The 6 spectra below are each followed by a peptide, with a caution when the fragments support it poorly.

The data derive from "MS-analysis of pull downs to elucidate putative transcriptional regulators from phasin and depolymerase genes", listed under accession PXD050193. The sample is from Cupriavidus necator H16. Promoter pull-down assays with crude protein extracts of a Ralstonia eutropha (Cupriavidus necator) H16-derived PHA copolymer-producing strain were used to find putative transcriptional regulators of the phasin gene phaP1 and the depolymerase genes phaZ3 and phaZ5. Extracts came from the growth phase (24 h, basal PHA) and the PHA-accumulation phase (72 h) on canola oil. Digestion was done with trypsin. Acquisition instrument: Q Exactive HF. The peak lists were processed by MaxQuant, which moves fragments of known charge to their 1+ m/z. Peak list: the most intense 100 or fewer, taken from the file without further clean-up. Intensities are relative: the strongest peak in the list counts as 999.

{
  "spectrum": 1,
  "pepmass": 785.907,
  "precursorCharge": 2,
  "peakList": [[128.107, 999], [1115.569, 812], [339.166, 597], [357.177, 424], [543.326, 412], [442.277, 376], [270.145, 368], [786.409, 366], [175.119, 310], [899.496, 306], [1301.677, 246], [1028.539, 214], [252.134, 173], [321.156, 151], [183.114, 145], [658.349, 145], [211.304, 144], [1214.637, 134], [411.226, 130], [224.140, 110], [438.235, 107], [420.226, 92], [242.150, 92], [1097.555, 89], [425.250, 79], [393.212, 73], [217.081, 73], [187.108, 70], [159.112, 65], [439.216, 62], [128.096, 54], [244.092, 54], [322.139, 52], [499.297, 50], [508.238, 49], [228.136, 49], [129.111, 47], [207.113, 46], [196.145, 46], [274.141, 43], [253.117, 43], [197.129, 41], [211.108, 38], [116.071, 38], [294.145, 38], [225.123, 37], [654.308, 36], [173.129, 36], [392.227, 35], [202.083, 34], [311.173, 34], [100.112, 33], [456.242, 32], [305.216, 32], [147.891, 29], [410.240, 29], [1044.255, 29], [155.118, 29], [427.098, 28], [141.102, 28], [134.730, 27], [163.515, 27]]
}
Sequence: [Acetyl]-INSVSELQDTPAVR
Confidence: favoured, 80%
Labelled peaks: 128.107 a1; 1115.569 y10; 339.166 b3-H2O; 357.177 b3; 543.326 y5; 442.277 y4; 270.145 b2; 175.119 y1; 899.496 y8; 1301.677 y12; 1028.539 y9; 252.134 b2-H2O; 658.349 y6; 1214.637 y11; 438.235 b4-H2O; 242.150 a2; 1097.555 y10-H2O; 425.250 y4-NH3; 217.081 int. SE; 187.108 int. SV; 159.112 int. SV-CO; 439.216 b4-NH3; 244.092 int. QD; 129.111 a1 iso1; 274.141 int. SVS; 253.117 b2-NH3; 654.308 b6-H2O; 202.083 int. NS; 456.242 b4

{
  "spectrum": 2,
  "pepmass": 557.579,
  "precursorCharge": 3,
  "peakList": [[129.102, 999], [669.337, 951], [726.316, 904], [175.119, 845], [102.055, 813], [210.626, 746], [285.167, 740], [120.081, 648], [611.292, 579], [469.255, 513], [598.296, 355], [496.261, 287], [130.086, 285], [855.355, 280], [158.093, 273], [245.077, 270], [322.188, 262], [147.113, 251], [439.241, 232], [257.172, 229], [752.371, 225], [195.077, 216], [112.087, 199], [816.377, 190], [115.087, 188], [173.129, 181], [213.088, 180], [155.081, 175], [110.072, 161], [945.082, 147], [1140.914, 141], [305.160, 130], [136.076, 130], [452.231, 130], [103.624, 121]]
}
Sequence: RGAPGGDDEM[Oxidation]AEFFR
Confidence: secure, 99%
Labelled peaks: 669.337 y5; 726.316 b8; 175.119 y1; 102.055 imm(E); 285.167 b3; 120.081 imm(F); 611.292 b7; 469.255 y3; 598.296 y4; 496.261 b6; 855.355 b9; 158.093 y1-NH3; 245.077 int. DE; 322.188 y2; 439.241 b5; 257.172 a3; 752.371 y6-CH4SO; 112.087 imm(R-NH3); 816.377 y6; 155.081 int. PG; 305.160 y2-NH3; 452.231 y3-NH3

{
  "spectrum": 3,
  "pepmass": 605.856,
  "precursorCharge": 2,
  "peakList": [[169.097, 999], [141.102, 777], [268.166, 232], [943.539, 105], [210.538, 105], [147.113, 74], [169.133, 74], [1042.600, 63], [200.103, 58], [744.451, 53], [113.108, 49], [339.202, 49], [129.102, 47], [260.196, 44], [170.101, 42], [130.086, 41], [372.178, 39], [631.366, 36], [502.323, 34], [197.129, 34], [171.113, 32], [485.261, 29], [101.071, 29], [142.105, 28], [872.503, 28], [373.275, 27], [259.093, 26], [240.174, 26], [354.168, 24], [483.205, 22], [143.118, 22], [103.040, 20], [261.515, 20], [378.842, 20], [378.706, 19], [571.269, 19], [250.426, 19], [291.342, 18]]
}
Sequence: [Delta:H(2)C(2)]-AAVAQIEELLK
Confidence: probable, 85%
Labelled peaks: 169.097 b2; 141.102 a2; 268.166 b3; 943.539 y8; 147.113 y1; 1042.600 y9; 200.103 int. AQ; 744.451 y6; 339.202 b4; 129.102 y1-H2O; 260.196 y2; 170.101 b2 iso1; 130.086 y1-NH3; 372.178 int. IEE; 631.366 y5; 502.323 y4; 171.113 int. AV; 485.261 int. IEEL; 101.071 imm(Q); 142.105 a2 iso1; 872.503 y7; 373.275 y3; 259.093 int. EE; 240.174 a3; 354.168 int. IEE-H2O; 143.118 int. AV-CO

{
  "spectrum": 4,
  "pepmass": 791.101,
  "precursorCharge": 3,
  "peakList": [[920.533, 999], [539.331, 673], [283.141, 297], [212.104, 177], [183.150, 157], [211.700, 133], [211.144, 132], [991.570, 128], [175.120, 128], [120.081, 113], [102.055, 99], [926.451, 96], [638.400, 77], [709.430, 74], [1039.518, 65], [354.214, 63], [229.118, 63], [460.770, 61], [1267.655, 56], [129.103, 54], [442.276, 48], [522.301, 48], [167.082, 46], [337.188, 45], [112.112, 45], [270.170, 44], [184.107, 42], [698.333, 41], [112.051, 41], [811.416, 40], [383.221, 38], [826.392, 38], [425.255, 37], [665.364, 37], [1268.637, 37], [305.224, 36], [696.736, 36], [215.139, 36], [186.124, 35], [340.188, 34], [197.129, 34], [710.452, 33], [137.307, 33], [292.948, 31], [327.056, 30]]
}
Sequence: [Delta:H(2)C(2)]-LAEDKDLDLVEIAPNAVPPVAR
Confidence: probable, 85%
Labelled peaks: 920.533 y9; 539.331 y5; 283.141 int. APN; 212.104 int. PN; 183.150 a2; 211.144 b2; 991.570 y10; 175.120 y1; 102.055 imm(E); 926.451 b8; 638.400 y6; 709.430 y7; 1039.518 b9; 229.118 int. DL; 460.770 y9++; 1267.655 b11; 442.276 y4; 522.301 y5-NH3; 112.112 a1; 270.170 y5++; 184.107 int. PN-CO; 698.333 b6; 811.416 b7; 425.255 y4-NH3; 340.188 b3; 197.129 int. VP

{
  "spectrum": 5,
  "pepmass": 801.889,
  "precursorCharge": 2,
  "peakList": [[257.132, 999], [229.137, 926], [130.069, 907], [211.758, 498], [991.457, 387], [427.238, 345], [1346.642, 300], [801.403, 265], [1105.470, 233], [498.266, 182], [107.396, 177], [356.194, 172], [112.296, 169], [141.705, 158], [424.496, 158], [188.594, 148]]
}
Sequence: [Delta:H(2)C(2)]-VMIGANPGGGFDQTGR
Confidence: outside chance, 35%
Labelled peaks: 257.132 b2; 229.137 a2; 991.457 y10; 427.238 b4; 1346.642 y14; 498.266 b5; 356.194 int. IGAN

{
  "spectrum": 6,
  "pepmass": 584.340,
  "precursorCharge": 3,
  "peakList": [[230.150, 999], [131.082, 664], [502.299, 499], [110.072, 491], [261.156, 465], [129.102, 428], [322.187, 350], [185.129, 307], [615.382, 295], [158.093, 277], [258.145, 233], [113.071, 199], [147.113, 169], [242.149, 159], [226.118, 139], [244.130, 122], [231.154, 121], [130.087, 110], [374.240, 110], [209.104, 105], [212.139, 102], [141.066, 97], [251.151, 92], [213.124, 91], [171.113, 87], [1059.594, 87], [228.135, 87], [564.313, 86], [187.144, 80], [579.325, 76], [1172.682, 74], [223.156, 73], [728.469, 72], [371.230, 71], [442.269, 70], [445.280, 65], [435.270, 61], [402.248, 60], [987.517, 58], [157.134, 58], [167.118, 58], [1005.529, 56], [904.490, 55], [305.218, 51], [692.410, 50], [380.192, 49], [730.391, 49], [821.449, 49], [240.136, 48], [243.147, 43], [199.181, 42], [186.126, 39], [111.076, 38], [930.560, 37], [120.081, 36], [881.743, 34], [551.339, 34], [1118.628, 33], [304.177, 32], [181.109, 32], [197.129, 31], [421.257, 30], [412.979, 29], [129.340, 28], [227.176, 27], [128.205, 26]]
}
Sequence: [Carbamidomethyl]-TVLAHLETTIIGALNK
Confidence: favoured, 75%
Labelled peaks: 230.150 a2; 131.082 y2++; 502.299 y5; 110.072 imm(H); 261.156 y2; 129.102 y1-H2O; 322.187 int. LAH; 185.129 int. LA; 615.382 y6; 258.145 b2; 147.113 y1; 242.149 int. IGA; 244.130 y2-NH3; 231.154 a2 iso1; 130.087 y1-NH3; 374.240 y3; 209.104 int. AH; 251.151 int. HL; 171.113 int. IG; 1059.594 y10; 228.135 int. LN; 579.325 b5; 1172.682 y11; 223.156 int. HL-CO; 728.469 y7; 371.230 b3; 442.269 b4; 445.280 y4; 435.270 int. LAHL; 157.134 int. LA-CO; 1005.529 b9-H2O; 904.490 b8-H2O; 692.410 b6; 380.192 int. HLE; 821.449 b7; 240.136 b2-H2O; 243.147 y2-H2O; 199.181 int. II-CO; 111.076 imm(H) iso1; 930.560 y9; 1118.628 b10-H2O; 181.109 int. AH-CO; 421.257 int. VLAH; 227.176 int. II